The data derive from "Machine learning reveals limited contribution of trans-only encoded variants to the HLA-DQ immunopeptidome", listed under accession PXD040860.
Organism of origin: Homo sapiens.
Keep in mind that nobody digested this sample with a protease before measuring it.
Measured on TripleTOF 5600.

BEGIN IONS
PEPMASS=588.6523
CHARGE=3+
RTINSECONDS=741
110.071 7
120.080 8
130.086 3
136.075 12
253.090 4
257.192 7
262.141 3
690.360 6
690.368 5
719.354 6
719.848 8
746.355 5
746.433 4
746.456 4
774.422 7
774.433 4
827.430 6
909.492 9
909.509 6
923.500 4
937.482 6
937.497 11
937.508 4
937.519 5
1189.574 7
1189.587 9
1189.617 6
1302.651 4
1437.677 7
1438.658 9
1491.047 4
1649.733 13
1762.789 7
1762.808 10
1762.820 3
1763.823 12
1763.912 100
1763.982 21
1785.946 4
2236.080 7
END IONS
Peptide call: FQRGLTAYHDISLDK - 0.90
Mods: none; Molecular formula: C79H122N22O24; Matched intensity: 50%; Source protein: Integral membrane protein 2C (ITM2C, Q9NQX7); Protein's organism: Homo sapiens; Residues whose order the peaks leave open: F1-A7, S12-L13, D14-K15
Matched peaks: 262.141: y2 | 690.368: y6 | 827.430: y7 | 774.422: b7 | 937.482: b8 | 1189.574: b10 | 1302.651: b11 | 130.086: y1-NH3 | 746.433: a7 | 909.492: a8 | 1763.912: parent | 110.071: H immonium | 120.080: F immonium | 136.075: Y immonium